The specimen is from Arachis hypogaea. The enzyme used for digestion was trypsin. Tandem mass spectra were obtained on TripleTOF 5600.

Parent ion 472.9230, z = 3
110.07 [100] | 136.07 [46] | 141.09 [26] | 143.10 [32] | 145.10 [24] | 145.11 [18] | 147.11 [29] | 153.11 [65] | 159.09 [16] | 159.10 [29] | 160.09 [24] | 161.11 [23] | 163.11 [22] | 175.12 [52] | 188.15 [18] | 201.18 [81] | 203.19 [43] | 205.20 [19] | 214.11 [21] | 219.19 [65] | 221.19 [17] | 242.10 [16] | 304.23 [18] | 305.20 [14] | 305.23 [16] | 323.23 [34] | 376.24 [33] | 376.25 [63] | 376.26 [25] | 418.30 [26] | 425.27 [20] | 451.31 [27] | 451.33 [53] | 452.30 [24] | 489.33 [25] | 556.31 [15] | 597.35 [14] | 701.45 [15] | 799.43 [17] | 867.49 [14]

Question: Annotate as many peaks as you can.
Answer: y1 +R at 175.12 | y3 +LH at 425.27 | y4 +M at 556.31 | b1 +(+304.21)-A at 376.25 | b2 +L at 489.33 | imm. H at 110.07

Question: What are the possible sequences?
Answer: (+304.21)-ALENEMLHR
P(correct): 98%

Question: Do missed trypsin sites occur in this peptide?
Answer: Zero.

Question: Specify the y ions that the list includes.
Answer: y1, y3 and y4.